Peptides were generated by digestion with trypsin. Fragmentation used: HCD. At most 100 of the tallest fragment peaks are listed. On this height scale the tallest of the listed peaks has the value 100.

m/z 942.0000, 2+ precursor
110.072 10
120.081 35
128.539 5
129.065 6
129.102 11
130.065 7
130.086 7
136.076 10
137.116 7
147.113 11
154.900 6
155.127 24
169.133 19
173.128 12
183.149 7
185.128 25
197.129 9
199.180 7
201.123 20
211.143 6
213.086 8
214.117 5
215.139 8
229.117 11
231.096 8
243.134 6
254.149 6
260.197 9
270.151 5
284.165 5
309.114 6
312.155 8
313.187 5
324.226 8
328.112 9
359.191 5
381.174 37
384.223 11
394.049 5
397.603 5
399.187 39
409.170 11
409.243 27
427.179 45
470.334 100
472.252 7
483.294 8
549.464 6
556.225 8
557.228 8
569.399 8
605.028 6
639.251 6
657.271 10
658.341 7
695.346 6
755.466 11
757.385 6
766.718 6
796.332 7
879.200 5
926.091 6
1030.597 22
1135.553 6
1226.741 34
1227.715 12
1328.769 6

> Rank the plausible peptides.
(-17.03)-QDTVETPVGFAWVPLLK
P(correct): 98%

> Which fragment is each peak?
120.08 immonium F, 129.10 y1-H2O, 130.09 y1-NH3, 147.11 y1, 254.15 int(PVG), 260.20 y2, 324.23 int(PLL), 328.11 b3, 399.19 a4, 409.17 b4-H2O, 427.18 b4, 470.33 y4, 472.25 int(PVGFA), 556.23 b5, 569.40 y5, 639.25 b6-H2O, 657.27 b6, 1030.60 y9, 1226.74 y11

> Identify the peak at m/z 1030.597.
For m/z 1030.597, the assignment is y9: the last 9 residues (GFAWVPLLK), charge 1+.